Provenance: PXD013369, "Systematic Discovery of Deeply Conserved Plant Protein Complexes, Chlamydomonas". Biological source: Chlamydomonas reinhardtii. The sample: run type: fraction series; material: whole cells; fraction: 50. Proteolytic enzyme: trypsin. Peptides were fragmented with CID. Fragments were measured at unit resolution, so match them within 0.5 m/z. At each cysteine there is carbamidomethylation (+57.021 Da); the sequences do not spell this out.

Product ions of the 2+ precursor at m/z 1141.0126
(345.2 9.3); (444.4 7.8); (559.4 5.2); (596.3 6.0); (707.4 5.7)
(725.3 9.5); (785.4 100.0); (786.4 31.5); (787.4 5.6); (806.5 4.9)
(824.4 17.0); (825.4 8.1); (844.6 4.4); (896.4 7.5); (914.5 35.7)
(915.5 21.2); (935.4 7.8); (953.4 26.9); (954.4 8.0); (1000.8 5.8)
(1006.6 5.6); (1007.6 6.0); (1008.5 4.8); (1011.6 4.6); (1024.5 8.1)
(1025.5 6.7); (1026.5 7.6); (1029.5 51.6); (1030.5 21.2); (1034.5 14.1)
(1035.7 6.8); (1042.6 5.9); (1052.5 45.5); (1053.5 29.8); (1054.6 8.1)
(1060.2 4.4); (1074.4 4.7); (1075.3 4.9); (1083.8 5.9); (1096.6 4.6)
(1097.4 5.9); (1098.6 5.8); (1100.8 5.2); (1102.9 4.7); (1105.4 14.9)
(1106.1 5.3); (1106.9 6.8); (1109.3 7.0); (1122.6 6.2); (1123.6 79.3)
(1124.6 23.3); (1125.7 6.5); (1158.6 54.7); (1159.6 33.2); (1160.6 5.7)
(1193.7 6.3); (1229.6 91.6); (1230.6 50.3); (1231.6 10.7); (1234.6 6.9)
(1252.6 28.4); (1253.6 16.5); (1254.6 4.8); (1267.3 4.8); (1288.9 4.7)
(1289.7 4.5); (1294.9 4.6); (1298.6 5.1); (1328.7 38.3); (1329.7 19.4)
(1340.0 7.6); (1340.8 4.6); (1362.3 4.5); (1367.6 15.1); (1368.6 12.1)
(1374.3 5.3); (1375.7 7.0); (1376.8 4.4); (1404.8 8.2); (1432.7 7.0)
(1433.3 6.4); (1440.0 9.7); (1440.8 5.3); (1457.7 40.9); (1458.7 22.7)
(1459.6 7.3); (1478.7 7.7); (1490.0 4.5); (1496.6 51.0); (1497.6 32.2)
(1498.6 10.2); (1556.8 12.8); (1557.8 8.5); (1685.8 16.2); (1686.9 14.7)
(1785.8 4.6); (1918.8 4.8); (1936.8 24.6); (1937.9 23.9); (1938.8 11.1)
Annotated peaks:
  785.4 y7
  1229.6 y11
  1123.6 b10
  1158.6 y10
  1029.5 y9
  1496.6 b13
  1230.6 y11 isotope
  1052.5 b9
  1457.7 y13
  1328.7 y12
  914.5 y8
  1159.6 y10 isotope
  1497.6 b13 isotope
  786.4 y7 isotope
  1053.5 b9 isotope
  1252.6 b11
  953.4 b8
  1936.8 b17
  1937.9 b17 isotope
  1124.6 b10 isotope
  1458.7 y13 isotope
  1030.5 y9 isotope
  915.5 y8 isotope
  1329.7 y12 isotope
  824.4 b7
  1253.6 b11 isotope
  1685.8 y15
  1367.6 b12
  1105.4 b10-H2O
  1686.9 y15 isotope
  1034.5 b9-H2O
  1556.8 y14
  1368.6 b12 isotope
  725.3 b6
  345.2 y3
  1557.8 y14 isotope
  825.4 b7 isotope
  1024.5 a9
  954.4 b8 isotope
  444.4 y4
  935.4 b8-H2O
  1478.7 b13-H2O
  1234.6 b11-H2O
  1035.7 b9-H2O isotope
  596.3 b5
  707.4 b6-H2O
  559.4 y5
  806.5 b7-H2O
  1918.8 b17-H2O
Leading candidate: DSYMVEVEVAEDEPEDVAVR 0.99
Precursor error: +0.1 ppm
Matched intensity: 80%
Bond coverage: 12 of 19
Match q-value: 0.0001
Protein: Uncharacterized protein (CHLRE_01g017300v5, A8HPN4)
Residues: 35-54
Organism: Chlamydomonas reinhardtii
Observed mass: 2280.011 Da
Order taken from the database: D1-V5, P14-E15, A18-R20